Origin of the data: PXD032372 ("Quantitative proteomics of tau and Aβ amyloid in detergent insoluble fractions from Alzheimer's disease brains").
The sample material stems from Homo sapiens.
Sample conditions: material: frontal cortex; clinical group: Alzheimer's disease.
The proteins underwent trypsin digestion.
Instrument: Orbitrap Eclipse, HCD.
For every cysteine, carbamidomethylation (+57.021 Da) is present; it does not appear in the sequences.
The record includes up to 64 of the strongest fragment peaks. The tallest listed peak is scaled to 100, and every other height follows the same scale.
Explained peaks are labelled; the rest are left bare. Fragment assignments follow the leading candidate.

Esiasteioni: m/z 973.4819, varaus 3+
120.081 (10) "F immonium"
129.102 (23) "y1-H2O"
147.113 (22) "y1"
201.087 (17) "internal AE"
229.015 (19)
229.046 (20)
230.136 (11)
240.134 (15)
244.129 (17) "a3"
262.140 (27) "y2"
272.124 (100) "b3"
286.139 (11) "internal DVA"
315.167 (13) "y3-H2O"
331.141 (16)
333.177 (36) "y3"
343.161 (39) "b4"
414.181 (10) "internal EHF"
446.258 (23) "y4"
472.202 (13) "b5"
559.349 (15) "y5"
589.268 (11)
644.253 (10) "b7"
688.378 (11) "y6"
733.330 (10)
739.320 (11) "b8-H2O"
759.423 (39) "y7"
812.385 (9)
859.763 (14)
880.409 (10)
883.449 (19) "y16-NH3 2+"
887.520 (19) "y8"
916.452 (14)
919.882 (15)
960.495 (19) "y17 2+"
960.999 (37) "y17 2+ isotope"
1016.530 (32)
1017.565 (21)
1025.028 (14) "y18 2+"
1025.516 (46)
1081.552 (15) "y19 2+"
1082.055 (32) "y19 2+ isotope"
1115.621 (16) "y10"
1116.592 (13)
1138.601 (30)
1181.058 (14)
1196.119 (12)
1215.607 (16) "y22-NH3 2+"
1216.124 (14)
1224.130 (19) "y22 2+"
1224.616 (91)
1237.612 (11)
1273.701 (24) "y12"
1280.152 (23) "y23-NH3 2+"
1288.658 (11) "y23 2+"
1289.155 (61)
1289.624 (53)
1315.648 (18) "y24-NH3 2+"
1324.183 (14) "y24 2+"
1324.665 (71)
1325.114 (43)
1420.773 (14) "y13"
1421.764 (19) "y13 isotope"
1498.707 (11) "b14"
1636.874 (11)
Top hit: GDVAEGDLIEHFSQFGTVEKAEIIADK
Confidence: 99%
Chemical formula: C129H200N32O45 | Share of listed intensity explained: 53% | Protein match: Heterogeneous nuclear ribonucleoprotein A0 (HNRNPA0, Q13151) | Location: 107-133 | Protein's organism: Homo sapiens | Observed mass: 2917.424 Da